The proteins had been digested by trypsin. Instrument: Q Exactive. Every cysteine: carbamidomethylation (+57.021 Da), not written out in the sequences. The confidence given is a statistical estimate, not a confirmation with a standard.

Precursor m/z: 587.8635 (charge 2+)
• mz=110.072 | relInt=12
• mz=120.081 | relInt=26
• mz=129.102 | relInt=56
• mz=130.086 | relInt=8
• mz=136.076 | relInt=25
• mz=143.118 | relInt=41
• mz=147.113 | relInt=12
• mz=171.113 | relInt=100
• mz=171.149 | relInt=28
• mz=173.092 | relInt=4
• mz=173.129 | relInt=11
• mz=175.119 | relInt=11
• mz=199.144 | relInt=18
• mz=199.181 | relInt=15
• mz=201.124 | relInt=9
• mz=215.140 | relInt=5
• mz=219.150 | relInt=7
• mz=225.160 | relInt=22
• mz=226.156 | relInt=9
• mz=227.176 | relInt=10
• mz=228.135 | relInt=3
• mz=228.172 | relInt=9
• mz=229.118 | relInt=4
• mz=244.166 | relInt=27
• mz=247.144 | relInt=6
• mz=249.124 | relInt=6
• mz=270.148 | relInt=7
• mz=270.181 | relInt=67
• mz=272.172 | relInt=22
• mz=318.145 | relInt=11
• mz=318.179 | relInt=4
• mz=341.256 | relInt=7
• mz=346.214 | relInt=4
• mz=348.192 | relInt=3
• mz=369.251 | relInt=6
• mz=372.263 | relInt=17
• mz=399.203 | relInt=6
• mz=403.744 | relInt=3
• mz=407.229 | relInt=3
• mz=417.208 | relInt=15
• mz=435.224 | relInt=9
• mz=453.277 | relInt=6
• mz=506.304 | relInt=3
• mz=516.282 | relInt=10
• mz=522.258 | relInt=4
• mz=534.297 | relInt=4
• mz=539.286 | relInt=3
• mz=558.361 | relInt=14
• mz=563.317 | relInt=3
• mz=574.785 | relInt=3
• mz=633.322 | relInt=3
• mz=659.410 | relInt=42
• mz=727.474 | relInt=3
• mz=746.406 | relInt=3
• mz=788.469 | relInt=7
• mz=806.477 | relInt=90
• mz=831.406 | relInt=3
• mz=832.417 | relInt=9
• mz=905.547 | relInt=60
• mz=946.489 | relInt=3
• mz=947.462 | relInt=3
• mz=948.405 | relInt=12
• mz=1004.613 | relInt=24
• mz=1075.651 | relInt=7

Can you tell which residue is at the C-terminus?
Lysine [K].

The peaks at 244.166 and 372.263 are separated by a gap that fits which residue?
Gap: 128.097 | Match: lysine (K) | Residue mass: 128.095

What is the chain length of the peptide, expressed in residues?
The peptide has 11 residues.

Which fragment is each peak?
147.113: y1
244.166: y2
372.263: y3
558.361: y5
659.410: y6
806.477: y7
403.744: y7++
905.547: y8
453.277: y8++
1004.613: y9
1075.651: y10
171.113: b2
270.181: b3
369.251: b4
129.102: y1-H2O
130.086: y1-NH3
226.156: y2-H2O
788.469: y7-H2O
143.118: a2
341.256: a4
171.149: internal-VV-CO
199.144: internal-VV
219.150: internal-VF-CO
228.172: internal-VK
247.144: internal-VF
249.124: internal-FT
346.214: internal-VVF
348.192: internal-VFT
435.224: internal-VFTS
120.081: imm. F

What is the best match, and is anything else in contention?
VAVVFTSVKPK, 99%

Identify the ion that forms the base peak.
The peak at m/z 171.113 is b2: the first 2 residues (VA), charge 1+.